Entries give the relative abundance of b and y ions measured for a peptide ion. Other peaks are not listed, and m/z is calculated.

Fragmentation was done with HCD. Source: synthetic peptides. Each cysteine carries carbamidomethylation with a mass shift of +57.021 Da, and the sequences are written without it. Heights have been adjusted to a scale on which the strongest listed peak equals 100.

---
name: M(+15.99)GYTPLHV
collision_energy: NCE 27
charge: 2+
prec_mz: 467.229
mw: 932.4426
data:
  118.086: 2  # y1
  205.064: 36  # b2
  233.145: 8  # y4 2+
  255.145: 64  # y2
  283.668: 3  # y5 2+
  365.200: 2  # y6 2+
  368.127: 47  # b3
  368.229: 8  # y3
  408.689: 22  # b7 2+
  465.282: 100  # y4
  469.175: 16  # b4
  566.330: 79  # y5
  679.312: 11  # b6
  729.393: 22  # y6
  786.414: 36  # y7
  816.371: 1  # b7

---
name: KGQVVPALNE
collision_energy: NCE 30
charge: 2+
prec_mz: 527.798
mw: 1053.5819
data:
  148.060: 26  # y1
  186.124: 2  # b2
  256.663: 2  # b5 2+
  262.103: 55  # y2
  305.190: 14  # b6 2+
  314.182: 3  # b3
  340.708: 3  # b7 2+
  375.187: 6  # y3
  413.251: 15  # b4
  446.225: 1  # y4
  454.272: 1  # b9 2+
  512.319: 75  # b5
  543.277: 33  # y5
  609.372: 3  # b6
  642.346: 5  # y6
  680.409: 100  # b7
  793.493: 72  # b8
  907.536: 20  # b9

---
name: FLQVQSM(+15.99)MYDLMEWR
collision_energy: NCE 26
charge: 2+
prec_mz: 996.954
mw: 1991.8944
data:
  175.119: 5  # y1
  261.160: 23  # b2
  361.198: 25  # y2
  389.218: 100  # b3
  488.287: 31  # b4
  490.241: 22  # y3
  616.345: 12  # b5
  621.281: 19  # y4
  734.365: 14  # y5
  849.392: 33  # y6
  850.413: 7  # b7
  866.878: 15  # y13 2+
  981.453: 5  # b8
  1012.456: 27  # y7
  1143.496: 28  # y8
  1144.517: 7  # b9
  1290.532: 17  # y9
  1377.564: 47  # y10
  1505.622: 39  # y11
  1604.691: 16  # y12

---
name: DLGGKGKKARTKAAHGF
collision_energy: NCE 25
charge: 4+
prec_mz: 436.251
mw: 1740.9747
data:
  223.108: 2  # y2
  229.118: 4  # b2
  486.288: 2  # y14 3+
  505.295: 100  # y15 3+
  506.307: 3  # b10 2+
  507.299: 3  # b15 3+
  526.306: 1  # b16 3+
  542.990: 2  # y16 3+
  543.812: 1  # y10 2+
  636.370: 1  # y12 2+

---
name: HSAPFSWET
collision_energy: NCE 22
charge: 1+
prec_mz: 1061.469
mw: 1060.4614
data:
  225.098: 2  # b2
  296.135: 5  # b3
  435.187: 1  # y3
  522.219: 2  # y4
  540.257: 11  # b5
  627.289: 14  # b6
  766.341: 100  # y6
  813.368: 35  # b7
  837.378: 48  # y7
  924.410: 17  # y8
  942.410: 66  # b8

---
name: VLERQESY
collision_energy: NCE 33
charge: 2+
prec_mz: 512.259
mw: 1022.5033
data:
  182.081: 45  # y1
  213.160: 19  # b2
  269.113: 19  # y2
  421.722: 2  # b7 2+
  498.303: 7  # b4
  626.362: 5  # b5
  682.315: 17  # y5
  755.405: 35  # b6
  811.358: 100  # y6
  842.437: 23  # b7
  924.442: 56  # y7

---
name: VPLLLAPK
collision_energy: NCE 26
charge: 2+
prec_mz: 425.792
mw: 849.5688
data:
  197.128: 6  # b2
  244.166: 9  # y2
  310.213: 1  # b3
  315.203: 4  # y3
  376.257: 100  # y7 2+
  428.287: 6  # y4
  541.371: 15  # y5
  654.455: 19  # y6
  751.508: 17  # y7

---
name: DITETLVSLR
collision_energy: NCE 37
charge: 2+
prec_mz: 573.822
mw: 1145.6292
data:
  175.119: 26  # y1
  229.118: 28  # b2
  288.203: 9  # y2
  330.166: 9  # b3
  375.235: 28  # y3
  474.303: 37  # y4
  587.388: 26  # y5
  688.435: 78  # y6
  817.478: 41  # y7
  918.525: 100  # y8

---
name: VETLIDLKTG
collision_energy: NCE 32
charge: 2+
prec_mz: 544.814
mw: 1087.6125
data:
  177.087: 16  # y2
  229.118: 100  # b2
  305.182: 35  # y3
  323.692: 2  # y6 2+
  330.166: 43  # b3
  380.234: 1  # y7 2+
  418.266: 29  # y4
  443.250: 38  # b4
  533.293: 42  # y5
  556.334: 14  # b5
  646.377: 52  # y6
  671.361: 3  # b6
  759.461: 17  # y7
  860.509: 47  # y8
  989.551: 11  # y9

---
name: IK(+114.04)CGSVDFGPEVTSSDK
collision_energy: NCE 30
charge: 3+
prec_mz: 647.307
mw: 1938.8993
data:
  147.113: 9  # y1
  262.140: 5  # y2
  330.660: 2  # b5 2+
  349.172: 8  # y3
  356.229: 11  # b2
  380.195: 1  # b6 2+
  431.711: 100  # y8 2+
  436.204: 21  # y4
  437.708: 11  # b7 2+
  460.222: 19  # y9 2+
  511.242: 1  # b8 2+
  516.260: 8  # b3
  533.756: 6  # y10 2+
  537.251: 57  # y5
  539.753: 4  # b9 2+
  573.281: 4  # b4
  636.320: 46  # y6
  660.313: 23  # b5
  759.382: 15  # b6
  765.362: 29  # y7
  862.415: 91  # y8
  874.409: 45  # b7
  913.915: 2  # y16 2+
  919.437: 73  # y9
  1021.477: 8  # b8
  1066.505: 17  # y10
  1078.499: 11  # b9
  1181.532: 12  # y11

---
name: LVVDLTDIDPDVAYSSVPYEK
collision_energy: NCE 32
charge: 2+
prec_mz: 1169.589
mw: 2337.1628
data:
  147.113: 2  # y1
  213.160: 35  # b2
  276.155: 8  # y2
  312.228: 6  # b3
  427.255: 23  # b4
  439.219: 5  # y3
  536.271: 100  # y4
  540.339: 8  # b5
  635.340: 8  # y5
  641.387: 4  # b6
  722.372: 7  # y6
  756.414: 10  # b7
  809.404: 13  # y7
  869.498: 3  # b8
  972.467: 9  # y8
  984.525: 3  # b9
  1043.504: 11  # y9
  1142.573: 4  # y10
  1257.600: 2  # y11
  1354.652: 32  # y12
  1469.679: 14  # y13
  1582.764: 4  # y14
  1697.791: 5  # y15
  1798.838: 4  # y16

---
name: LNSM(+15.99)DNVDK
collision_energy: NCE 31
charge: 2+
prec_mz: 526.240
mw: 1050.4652
data:
  147.113: 43  # y1
  228.134: 37  # b2
  262.140: 32  # y2
  412.676: 16  # y7 2+
  469.698: 18  # y8 2+
  475.251: 12  # y4
  590.278: 25  # y5
  737.313: 16  # y6
  824.345: 100  # y7
  938.388: 55  # y8